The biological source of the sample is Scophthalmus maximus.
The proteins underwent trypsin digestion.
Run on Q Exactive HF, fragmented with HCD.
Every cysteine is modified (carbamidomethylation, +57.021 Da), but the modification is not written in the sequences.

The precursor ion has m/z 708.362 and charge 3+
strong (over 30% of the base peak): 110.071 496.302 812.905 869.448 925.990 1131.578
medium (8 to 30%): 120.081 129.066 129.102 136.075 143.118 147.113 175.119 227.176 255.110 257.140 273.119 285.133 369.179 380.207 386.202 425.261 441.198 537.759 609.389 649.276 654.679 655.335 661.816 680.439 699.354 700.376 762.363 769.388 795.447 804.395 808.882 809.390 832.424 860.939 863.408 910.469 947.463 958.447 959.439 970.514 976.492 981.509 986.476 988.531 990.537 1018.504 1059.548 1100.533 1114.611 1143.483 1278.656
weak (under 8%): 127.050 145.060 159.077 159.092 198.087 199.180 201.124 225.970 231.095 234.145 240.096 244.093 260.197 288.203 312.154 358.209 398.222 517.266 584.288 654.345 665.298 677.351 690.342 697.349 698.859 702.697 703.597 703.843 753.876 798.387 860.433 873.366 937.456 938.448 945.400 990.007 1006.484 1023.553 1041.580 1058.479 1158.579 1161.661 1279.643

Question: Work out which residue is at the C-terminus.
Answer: The residue is arginine (R).

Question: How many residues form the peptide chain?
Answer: It contains 19 residues.

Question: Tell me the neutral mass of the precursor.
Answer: 2122.064 Da; that is (m/z − 1.00728) times 3.

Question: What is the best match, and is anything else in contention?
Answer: GSQLLSNRDEIDDAIAHLR
Confidence: good, 90%

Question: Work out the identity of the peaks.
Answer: 175.12 (y1); 288.20 (y2); 425.26 (y3); 496.30 (y4); 609.39 (y5); 795.45 (y7); 398.22 (y7++); 910.47 (y8); 1023.55 (y9); 769.39 (y13++); 812.91 (y14++); 869.45 (y15++); 925.99 (y16++); 990.01 (y17++); 145.06 (b2); 273.12 (b3); 386.20 (b4); 1100.53 (b10); 804.40 (y14-NH3++); 860.43 (y15-H2O++); 860.94 (y15-NH3++); 981.51 (y17-NH3++); 127.05 (b2-H2O); 255.11 (b3-H2O); 369.18 (b4-NH3); 358.21 (a4); 702.70 (prec-NH3+++); 199.18 (internal-LL-CO); 201.12 (internal-LS); 227.18 (internal-LL); 110.07 (imm H)

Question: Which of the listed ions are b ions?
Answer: b2, b3, b4 and b10.

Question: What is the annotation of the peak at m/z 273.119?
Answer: The identity of the m/z 273.119 peak is b3: the first 3 residues (GSQ), charge 1+.

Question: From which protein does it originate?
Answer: P-type phospholipid transporter (F2P81_010491, A0A6A4SVT0), residues 1584 to 1602 (other genes whose proteins hold it: 2).